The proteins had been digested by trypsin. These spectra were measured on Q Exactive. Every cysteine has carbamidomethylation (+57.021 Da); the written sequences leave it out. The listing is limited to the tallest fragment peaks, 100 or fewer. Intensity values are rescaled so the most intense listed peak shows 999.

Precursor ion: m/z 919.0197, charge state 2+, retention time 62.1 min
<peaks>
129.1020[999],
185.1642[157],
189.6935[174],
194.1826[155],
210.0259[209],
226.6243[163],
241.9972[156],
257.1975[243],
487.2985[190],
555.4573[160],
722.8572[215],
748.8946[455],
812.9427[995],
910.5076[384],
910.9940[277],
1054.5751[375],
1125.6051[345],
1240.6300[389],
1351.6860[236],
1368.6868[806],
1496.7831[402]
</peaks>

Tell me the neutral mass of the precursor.
It comes to 1836.025 Da, via (m/z − 1.00728) × 2.

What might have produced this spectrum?
VLKKQDAFYKEQLAR (confident, 99%)

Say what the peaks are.
mz,ion
487.30,y4+
1054.58,y8+
1125.61,y9+
1240.63,y10+
1368.69,y11+
1496.78,y12+
748.89,y12++
812.94,y13++
185.16,a2+
910.51,prec-NH3++
257.20,KK internal

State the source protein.
MICOS complex subunit MIC19 (CHCHD3, Q9NX63, Homo sapiens), residues 133 to 147.

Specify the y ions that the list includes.
y4, y8, y9, y10, y11, y12 and y13.